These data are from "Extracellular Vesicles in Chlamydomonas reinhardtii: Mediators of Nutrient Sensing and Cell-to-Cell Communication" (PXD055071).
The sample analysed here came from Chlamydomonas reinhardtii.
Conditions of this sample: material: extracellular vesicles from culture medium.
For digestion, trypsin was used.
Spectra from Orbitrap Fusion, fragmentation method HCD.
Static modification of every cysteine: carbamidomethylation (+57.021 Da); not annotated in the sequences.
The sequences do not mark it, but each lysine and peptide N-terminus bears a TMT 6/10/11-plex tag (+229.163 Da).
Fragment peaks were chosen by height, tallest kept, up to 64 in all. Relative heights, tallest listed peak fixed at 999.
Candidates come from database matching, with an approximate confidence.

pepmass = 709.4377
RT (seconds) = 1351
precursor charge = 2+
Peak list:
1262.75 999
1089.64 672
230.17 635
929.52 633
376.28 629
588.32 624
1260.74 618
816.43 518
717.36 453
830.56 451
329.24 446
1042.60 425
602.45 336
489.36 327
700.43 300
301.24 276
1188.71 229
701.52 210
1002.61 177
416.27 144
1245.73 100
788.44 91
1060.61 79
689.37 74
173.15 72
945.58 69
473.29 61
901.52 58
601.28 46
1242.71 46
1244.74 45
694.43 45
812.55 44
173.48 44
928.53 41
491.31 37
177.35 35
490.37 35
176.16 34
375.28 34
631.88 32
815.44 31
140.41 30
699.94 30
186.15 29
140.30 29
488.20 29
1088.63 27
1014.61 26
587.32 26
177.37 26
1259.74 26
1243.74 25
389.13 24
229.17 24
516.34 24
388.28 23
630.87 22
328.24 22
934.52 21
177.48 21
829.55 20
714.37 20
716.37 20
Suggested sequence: VSGDEVLIK, probability 0.99
Modified residues: only the fixed ones | Calculated mass: 1416.8594 Da | Precursor mass error: +1.0 ppm | Backbone bonds with an ion: 8 of 8 | Residues the ladder does not order: none
Ion assignments:
ion	m/z
y8+	1089.64
whole tag	230.17
b7+	929.52
y1+	376.28
b4+	588.32
b6+	816.43
b5+	717.36
y5+	830.56
b1+	329.24
b8+	1042.60
y3+	602.45
y2+	489.36
prec-H2O++	700.43
a1+	301.24
y4+	701.52
y7+	1002.61
b2+	416.27
a6+	788.44
a5+	689.37
y6+	945.58
b3+	473.29
a7+	901.52
a8+	1014.61
SGDE internal	389.13
a2+	388.28